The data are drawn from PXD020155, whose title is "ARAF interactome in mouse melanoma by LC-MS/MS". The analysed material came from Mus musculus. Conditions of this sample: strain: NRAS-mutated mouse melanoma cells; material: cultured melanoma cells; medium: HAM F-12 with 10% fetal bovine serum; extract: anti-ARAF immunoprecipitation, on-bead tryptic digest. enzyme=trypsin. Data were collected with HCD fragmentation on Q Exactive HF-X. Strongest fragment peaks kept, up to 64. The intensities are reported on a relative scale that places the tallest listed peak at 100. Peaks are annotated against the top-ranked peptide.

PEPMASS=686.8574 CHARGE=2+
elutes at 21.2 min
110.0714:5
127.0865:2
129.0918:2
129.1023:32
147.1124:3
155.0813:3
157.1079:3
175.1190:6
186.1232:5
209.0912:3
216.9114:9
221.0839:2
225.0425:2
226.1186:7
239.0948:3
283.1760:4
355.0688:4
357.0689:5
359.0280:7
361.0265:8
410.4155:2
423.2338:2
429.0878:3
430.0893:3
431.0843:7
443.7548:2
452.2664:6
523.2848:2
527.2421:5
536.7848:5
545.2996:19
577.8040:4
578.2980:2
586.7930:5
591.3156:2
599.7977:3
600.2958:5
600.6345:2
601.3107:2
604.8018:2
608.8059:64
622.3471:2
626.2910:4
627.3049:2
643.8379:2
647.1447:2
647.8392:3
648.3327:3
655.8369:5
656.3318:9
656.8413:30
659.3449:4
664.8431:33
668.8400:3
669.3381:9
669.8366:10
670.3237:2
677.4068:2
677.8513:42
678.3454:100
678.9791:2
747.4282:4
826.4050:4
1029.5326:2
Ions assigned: y1 +R 175.1190, y3 +FT 423.2338, y6 +PAR 747.4282, y7(2+) +R 452.2664, y9(2+) +GE 545.2996, b2 +GP 155.0813, b6 626.2910, b11(2+) 599.7977, y1-H2O 157.1079, y7-NH3(2+) 443.7548, y9-NH3(2+) 536.7848, y10-NH3(2+) 601.3107, a2 127.0865, precursor-H2O(2+) 677.8513, precursor-NH3(2+) 678.3454, b11(2+) isotope 600.2958
Peptide: GPEGERPARFTR
Conf.: near certain
Modifications: none; Molecular formula: C58H93N21O18; Calculated monoisotopic mass: 1371.7007 Da; Intensity explained: 39%; Backbone bonds with an ion: 6 of 11